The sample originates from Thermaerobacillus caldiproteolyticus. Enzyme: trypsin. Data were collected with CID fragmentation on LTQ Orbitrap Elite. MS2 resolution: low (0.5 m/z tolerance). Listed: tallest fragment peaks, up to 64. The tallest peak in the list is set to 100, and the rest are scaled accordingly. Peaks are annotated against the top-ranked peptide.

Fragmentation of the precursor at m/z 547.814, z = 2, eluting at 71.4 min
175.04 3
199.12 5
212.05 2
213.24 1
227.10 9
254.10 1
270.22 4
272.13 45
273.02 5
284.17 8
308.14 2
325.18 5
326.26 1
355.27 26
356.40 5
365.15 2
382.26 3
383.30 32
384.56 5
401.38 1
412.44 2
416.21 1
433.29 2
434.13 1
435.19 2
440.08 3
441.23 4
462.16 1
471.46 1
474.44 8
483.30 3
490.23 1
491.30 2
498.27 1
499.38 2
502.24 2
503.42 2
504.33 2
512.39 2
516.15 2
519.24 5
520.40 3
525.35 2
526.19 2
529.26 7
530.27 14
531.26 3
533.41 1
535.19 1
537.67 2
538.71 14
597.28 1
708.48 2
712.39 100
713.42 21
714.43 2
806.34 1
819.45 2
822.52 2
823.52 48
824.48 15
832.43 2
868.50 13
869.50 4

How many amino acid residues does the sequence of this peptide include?
The peptide is 10 residues long.

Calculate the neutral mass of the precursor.
1093.613 Da. Working: subtract the proton mass 1.00728 from the m/z, then multiply by 2.

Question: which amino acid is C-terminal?
Arginine, R.

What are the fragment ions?
175.04 [y1], 272.13 [y2], 516.15 [y4], 308.14 [y5^2], 712.39 [y6], 868.50 [y8], 227.10 [b2], 284.17 [b3], 383.30 [b4], 823.52 [b8], 199.12 [a2], 355.27 [a4], 538.71 [precursor-H2O^2], 713.42 [y6 iso1], 824.48 [b8 iso1], 869.50 [y8 iso1]

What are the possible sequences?
LIGVPVEDPR
Est. probability: 99%

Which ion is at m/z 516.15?
What appears at m/z 516.15 is y4, namely the last 4 residues (EDPR), charge 1+.